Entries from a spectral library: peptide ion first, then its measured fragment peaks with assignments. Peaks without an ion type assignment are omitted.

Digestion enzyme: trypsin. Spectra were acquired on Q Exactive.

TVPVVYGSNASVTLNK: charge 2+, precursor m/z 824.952
129.103[6] y1-H2O
130.087[2] y1-NH3
136.076[100] Imm-Y
147.114[4] y1
173.129[8] a2
201.124[3] b2
261.157[5] y2
296.198[9] internal VPV
372.192[3] internal NASV
475.290[5] y4
661.390[2] y6
990.517[3] y10
1252.657[3] y12
How sure: almost certain, 99%

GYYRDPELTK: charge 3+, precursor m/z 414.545
102.056[2] Imm-E
112.088[2] Imm-R-NH3
129.103[23] y1-H2O
130.087[20] y1-NH3
136.076[100] Imm-Y
147.113[22] y1
187.144[2] internal LT-CO
193.098[49] a2
197.130[2] internal LT-H2O
199.108[4] internal PE-CO
215.140[2] internal LT
221.093[1] b2
227.103[8] internal PE
230.151[2] y2-H2O
248.161[12] y2
272.136[2] internal RD
320.173[4] internal YR
340.188[2] internal PEL
342.131[2] internal DPE
361.245[4] y3
435.200[20] internal YRD
490.292[2] y4
587.345[4] y5
655.284[3] b5
1021.535[8] y8
How sure: almost certain, 99%